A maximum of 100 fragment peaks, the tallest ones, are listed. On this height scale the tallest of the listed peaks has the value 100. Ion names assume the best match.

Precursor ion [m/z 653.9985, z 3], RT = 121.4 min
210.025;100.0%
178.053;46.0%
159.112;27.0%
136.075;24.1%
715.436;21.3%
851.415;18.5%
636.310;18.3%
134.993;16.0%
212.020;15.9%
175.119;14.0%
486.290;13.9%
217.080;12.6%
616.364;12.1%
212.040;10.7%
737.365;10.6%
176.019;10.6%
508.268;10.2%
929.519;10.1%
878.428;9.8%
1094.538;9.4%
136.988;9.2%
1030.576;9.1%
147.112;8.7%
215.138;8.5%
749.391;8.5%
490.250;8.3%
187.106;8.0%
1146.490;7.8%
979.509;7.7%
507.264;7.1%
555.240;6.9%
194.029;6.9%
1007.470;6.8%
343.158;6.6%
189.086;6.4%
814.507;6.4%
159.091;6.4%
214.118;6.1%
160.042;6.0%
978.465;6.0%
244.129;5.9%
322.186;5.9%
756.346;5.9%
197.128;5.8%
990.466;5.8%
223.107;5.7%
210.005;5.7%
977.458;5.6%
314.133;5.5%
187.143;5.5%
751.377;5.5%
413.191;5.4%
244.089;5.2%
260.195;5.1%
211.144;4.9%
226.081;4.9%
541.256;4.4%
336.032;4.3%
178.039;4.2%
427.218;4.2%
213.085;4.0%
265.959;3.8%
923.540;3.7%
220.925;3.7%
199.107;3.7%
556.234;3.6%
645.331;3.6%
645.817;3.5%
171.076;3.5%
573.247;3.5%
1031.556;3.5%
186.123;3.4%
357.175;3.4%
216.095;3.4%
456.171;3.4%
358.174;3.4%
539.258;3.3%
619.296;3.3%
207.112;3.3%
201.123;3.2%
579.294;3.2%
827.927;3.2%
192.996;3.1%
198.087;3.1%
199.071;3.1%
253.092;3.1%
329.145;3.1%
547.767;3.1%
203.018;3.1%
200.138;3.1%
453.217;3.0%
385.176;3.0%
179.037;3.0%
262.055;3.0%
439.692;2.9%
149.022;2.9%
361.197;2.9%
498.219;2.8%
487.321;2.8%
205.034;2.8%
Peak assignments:
147.112 y1
187.143 y3++
199.107 b2
260.195 y2
314.133 b3
427.218 b4
487.321 y4
541.256 b6
616.364 y5
715.436 y6
756.346 b8
814.507 y7
929.519 y8
1030.576 y9
1146.490 b12
Putative peptide: TPDIGGTNSSTDVVENILK (prob. 90%)
PTMs: none
Elemental formula: C82H138N22O33
Monoisotopic mass: 1958.9797 Da
Explained intensity: 14%
Bond coverage: 14 of 18
From protein: Isocitrate dehydrogenase (NAD(+)) 3 non-catalytic subunit gamma, isoform A (Idh3g, Q8MT18)
Position in protein: 366-384
Observed mass: 1958.974 Da
Residues whose order the peaks leave open: T1-P2, T7-N8
Likely also present: ETENVQSYEEIENAFR, charge 3, m/z 653.30; its peaks: y1 175.119, y2 322.186, y4 507.264, b5 573.247, y5 636.310, y6 749.391, y7 878.428, y8 1007.470

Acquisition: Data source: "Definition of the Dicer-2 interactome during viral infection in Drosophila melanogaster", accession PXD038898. The specimen is from Drosophila melanogaster. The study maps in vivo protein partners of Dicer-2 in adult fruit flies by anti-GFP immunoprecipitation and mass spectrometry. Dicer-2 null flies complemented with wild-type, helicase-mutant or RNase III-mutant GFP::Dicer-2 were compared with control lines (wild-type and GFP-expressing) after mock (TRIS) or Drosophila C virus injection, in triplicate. Sample conditions: material: whole adult flies; extract: anti-GFP immunoprecipitate. The proteins underwent trypsin digestion. Spectrometer: Q Exactive.